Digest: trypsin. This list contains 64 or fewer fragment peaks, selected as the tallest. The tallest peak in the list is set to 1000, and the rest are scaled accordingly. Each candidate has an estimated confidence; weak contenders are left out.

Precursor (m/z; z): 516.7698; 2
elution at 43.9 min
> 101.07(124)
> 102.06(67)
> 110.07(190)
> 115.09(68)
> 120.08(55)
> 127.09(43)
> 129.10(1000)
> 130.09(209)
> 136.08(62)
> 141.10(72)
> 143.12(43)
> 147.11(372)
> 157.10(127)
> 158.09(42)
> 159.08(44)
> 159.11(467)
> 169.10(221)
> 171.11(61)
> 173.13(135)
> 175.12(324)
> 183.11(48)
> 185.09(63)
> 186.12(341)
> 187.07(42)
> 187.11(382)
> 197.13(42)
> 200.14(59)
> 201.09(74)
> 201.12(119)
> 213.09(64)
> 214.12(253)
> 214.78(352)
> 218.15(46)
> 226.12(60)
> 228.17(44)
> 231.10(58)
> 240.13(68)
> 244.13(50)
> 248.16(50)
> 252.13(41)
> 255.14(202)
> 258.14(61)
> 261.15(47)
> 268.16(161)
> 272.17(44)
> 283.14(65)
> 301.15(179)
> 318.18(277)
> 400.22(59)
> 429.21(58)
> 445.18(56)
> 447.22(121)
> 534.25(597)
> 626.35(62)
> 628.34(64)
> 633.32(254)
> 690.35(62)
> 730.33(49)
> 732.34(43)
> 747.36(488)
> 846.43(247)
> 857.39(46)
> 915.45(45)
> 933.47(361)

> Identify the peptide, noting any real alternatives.
1. VSVNVSEGNK (firm, 99%)

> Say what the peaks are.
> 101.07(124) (unassigned)
> 102.06(67) (imm(E))
> 110.07(190) (unassigned)
> 115.09(68) (unassigned)
> 120.08(55) (unassigned)
> 127.09(43) (unassigned)
> 129.10(1000) (y1-H2O)
> 130.09(209) (y1-NH3)
> 136.08(62) (unassigned)
> 141.10(72) (unassigned)
> 143.12(43) (unassigned)
> 147.11(372) (y1)
> 157.10(127) (unassigned)
> 158.09(42) (unassigned)
> 159.08(44) (internal EG-CO)
> 159.11(467) (a2)
> 169.10(221) (b2-H2O)
> 171.11(61) (unassigned)
> 173.13(135) (unassigned)
> 175.12(324) (unassigned)
> 183.11(48) (unassigned)
> 185.09(63) (unassigned)
> 186.12(341) (internal VN-CO)
> 187.07(42) (internal EG)
> 187.11(382) (b2)
> 197.13(42) (unassigned)
> 200.14(59) (unassigned)
> 201.09(74) (unassigned)
> 201.12(119) (unassigned)
> 213.09(64) (unassigned)
> 214.12(253) (internal VN)
> 214.78(352) (unassigned)
> 218.15(46) (unassigned)
> 226.12(60) (unassigned)
> 228.17(44) (unassigned)
> 231.10(58) (unassigned)
> 240.13(68) (unassigned)
> 244.13(50) (y2-NH3)
> 248.16(50) (unassigned)
> 252.13(41) (unassigned)
> 255.14(202) (unassigned)
> 258.14(61) (unassigned)
> 261.15(47) (y2)
> 268.16(161) (b3-H2O)
> 272.17(44) (unassigned)
> 283.14(65) (unassigned)
> 301.15(179) (y3-NH3)
> 318.18(277) (y3)
> 400.22(59) (b4)
> 429.21(58) (y4-H2O)
> 445.18(56) (unassigned)
> 447.22(121) (y4)
> 534.25(597) (y5)
> 626.35(62) (unassigned)
> 628.34(64) (unassigned)
> 633.32(254) (y6)
> 690.35(62) (unassigned)
> 730.33(49) (y7-NH3)
> 732.34(43) (unassigned)
> 747.36(488) (y7)
> 846.43(247) (y8)
> 857.39(46) (unassigned)
> 915.45(45) (y9-H2O)
> 933.47(361) (y9)

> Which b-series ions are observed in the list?
b2 and b4.

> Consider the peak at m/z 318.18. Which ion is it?
The identity of the m/z 318.18 peak is y3: the last 3 residues (GNK), charge 1+.

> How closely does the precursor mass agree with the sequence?
A theoretical m/z of 516.7696 puts the error at +0.3 ppm.